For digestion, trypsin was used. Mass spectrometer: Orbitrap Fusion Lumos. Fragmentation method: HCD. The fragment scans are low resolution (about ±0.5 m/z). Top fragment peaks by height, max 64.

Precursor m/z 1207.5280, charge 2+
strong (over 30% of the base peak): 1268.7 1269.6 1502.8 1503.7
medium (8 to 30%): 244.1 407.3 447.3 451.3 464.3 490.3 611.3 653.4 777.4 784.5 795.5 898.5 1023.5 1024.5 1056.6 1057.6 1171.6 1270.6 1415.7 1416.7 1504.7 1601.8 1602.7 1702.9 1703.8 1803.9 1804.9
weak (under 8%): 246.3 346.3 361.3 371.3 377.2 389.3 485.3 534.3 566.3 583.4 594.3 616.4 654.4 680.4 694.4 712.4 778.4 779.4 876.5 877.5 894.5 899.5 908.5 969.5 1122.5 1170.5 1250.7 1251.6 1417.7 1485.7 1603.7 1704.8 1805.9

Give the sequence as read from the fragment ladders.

Given a precursor m/z of 1207.5280 and a charge of 2+, the neutral mass equals 2413.041 Da.

Series: y; read from: C-terminus; start: water plus a proton (19.018):
y2 246.3: +227.3 = maybe A + R, or K/Q + V, or L/I + N; order not shown
y3 361.3: +115.0 = D
y4 490.3: +129.0 = E
y5 653.4: +163.1 = Y
y6 784.5: +131.1 = M
y7 898.5: +114.0 = N
y8 969.5: +71.0 = A
y9 1056.6: +87.1 = S
y10 1171.6: +115.0 = D
y11 1268.7: +97.1 = P
y12 1415.7: +147.0 = F
y13 1502.8: +87.1 = S
y14 1601.8: +99.0 = V
y15 1702.9: +101.1 = T
y16 1803.9: +101.0 = T
Interval from the last y ion to the full peptide (MH+): 610.1 = an unresolved gap

With a proton (1.007) as the starting point, the b ladder from the N-terminus reads:
b2 244.1: +243.1 = maybe D + K/Q, or E + N, or G + W, or R + S; order not shown
b3 407.3: +163.2 = Y
b4 464.3: +57.0 = G
b5 611.3: +147.0 = F
b6 712.4: +101.1 = T

Reading, N- to C-terminus: <243.1>YGFTTVSFPDSANMYED<227.3> (unresolved stretches are given as masses).

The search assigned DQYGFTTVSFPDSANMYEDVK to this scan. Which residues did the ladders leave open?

- DQ: calculated 243.086, observed 243.1
- VK: calculated 227.163, observed 227.3
Total: 2413.042 Da calculated, 2413.041 Da from the precursor.

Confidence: almost certain
Identified fragments:
| m/z | ion |
|---|---|
| 244.1 | b2 |
| 246.3 | y2 |
| 361.3 | y3 |
| 389.3 | b3-H2O |
| 407.3 | b3 |
| 447.3 | b4-NH3 |
| 464.3 | b4 |
| 490.3 | y4 |
| 583.4 | a5 |
| 594.3 | b5-NH3 |
| 611.3 | b5 |
| 653.4 | y5 |
| 654.4 | y5 M+1 |
| 694.4 | b6-H2O |
| 712.4 | b6 |
| 784.5 | y6 |
| 795.5 | b7-H2O |
| 894.5 | b8-H2O |
| 898.5 | y7 |
| 899.5 | y7 M+1 |
| 969.5 | y8 |
| 1056.6 | y9 |
| 1057.6 | y9 M+1 |
| 1171.6 | y10 |
| 1250.7 | y11-H2O |
| 1251.6 | y11-NH3 |
| 1268.7 | y11 |
| 1269.6 | y11 M+1 |
| 1415.7 | y12 |
| 1416.7 | y12 M+1 |
| 1485.7 | y13-NH3 |
| 1502.8 | y13 |
| 1503.7 | y13 M+1 |
| 1601.8 | y14 |
| 1602.7 | y14 M+1 |
| 1702.9 | y15 |
| 1703.8 | y15 M+1 |
| 1803.9 | y16 |
| 1804.9 | y16 M+1 |